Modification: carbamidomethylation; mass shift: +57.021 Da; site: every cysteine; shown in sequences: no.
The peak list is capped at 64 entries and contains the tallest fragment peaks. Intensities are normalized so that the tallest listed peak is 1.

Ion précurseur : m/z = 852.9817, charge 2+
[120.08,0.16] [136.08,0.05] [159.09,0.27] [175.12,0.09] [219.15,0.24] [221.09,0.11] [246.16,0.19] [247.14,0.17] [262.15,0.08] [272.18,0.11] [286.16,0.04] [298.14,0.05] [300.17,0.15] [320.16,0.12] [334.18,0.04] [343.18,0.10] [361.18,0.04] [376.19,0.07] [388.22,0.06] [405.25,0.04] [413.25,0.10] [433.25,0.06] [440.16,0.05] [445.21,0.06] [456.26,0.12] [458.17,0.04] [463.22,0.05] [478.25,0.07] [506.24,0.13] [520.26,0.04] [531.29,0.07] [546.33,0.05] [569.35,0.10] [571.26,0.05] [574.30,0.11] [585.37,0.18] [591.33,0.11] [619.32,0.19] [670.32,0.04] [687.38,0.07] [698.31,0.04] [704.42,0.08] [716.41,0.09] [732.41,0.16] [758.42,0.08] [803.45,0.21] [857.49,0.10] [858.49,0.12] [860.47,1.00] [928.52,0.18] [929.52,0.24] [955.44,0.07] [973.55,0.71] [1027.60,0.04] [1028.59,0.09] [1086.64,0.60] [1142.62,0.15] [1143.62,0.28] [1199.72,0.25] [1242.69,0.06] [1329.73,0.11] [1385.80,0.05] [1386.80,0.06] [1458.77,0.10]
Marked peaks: 175.12 is y1 | 262.15 is y2 | 585.37 is y5 | 716.41 is y6 | 803.45 is y7 | 860.47 is y8 | 973.55 is y9 | 1086.64 is y10 | 1199.72 is y11 | 1385.80 is y12 | 221.09 is b2 | 320.16 is b3 | 506.24 is b4 | 619.32 is b5 | 732.41 is b6 | 478.25 is a4 | 591.33 is a5 | 704.42 is a6 | 272.18 is int. WL-28 | 286.16 is int. VW | 300.17 is int. WL | 343.18 is int. GVW | 413.25 is int. WLL | 456.26 is int. GVWL | 136.08 is imm(Y) | 159.09 is imm(W) | 1386.80 is y12 13C
Best candidate: YGVWLLIGSMPLISR
Probability correct: 99%
Modifications: none
Chemical formula: C81H129N19O19S
Mass error: +3.3 ppm
Matched intensity: 60%
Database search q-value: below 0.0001
Protein's organism: Photorhabdus laumondii
Neutral mass: 1703.949 Da
Probable co-eluting peptide: FVESVDVAVNLGIDAR [z=2] - 246.16 is y2 | 247.14 is b2 | 361.18 is y3 | 376.19 is b3 | 463.22 is b4 | 531.29 is y5 | 758.42 is y7 | 857.49 is y8 | 928.52 is y9 | 1027.60 is y10 | 1142.62 is y11 | 1458.77 is b14

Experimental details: The specimen is from Photorhabdus laumondii. The protease here was trypsin. Which instrument? Q Exactive.